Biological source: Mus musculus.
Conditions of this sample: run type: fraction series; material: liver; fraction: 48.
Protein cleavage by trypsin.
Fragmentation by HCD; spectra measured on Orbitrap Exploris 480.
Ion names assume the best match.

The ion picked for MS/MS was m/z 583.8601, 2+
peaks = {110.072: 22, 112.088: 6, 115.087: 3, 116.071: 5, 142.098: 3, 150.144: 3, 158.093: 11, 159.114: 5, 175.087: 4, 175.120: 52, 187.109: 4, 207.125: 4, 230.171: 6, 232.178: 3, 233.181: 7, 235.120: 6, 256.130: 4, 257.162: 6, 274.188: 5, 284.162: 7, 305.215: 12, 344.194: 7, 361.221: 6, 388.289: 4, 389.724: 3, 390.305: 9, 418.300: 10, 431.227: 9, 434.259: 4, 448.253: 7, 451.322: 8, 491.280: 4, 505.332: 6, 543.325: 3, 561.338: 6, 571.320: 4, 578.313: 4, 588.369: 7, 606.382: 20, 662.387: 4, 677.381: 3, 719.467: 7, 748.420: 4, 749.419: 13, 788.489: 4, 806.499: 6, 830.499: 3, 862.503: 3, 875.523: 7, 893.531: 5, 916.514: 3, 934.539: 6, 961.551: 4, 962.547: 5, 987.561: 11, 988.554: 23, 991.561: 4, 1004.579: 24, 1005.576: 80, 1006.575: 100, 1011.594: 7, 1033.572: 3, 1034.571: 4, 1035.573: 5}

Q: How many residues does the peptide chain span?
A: A total of 8 residues.

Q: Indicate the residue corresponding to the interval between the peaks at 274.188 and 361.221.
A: The separation is 87.033, consistent with serine (S) at residue mass 87.032.

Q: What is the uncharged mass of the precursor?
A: (m/z − 1.00728) × 2 = 1165.706 Da.

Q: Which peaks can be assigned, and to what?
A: y1 at 175.120, y2 at 274.188, y3 at 361.221, y4 at 448.253, y5 at 561.338, y6 at 662.387, y7 at 749.419, b1 at 418.300, b2 at 505.332, b3 at 606.382, b4 at 719.467, b5 at 806.499, b6 at 893.531, y1-17 at 158.093, y2-17 at 257.162, y3-17 at 344.194, y4-17 at 431.227, y5-18 at 543.325, b3-18 at 588.369, b5-18 at 788.489, b6-18 at 875.523, a1 at 390.305, imm. R-17 at 112.088, whole tag at 305.215

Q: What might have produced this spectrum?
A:
1. [TMTpro]-ISTISSVR, almost certain

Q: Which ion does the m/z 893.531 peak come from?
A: That peak, m/z 893.531, is b6: the first 6 residues (ISTISS), charge 1+.

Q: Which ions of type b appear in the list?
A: b1, b2, b3, b4, b5 and b6.

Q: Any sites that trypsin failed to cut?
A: Zero missed sites.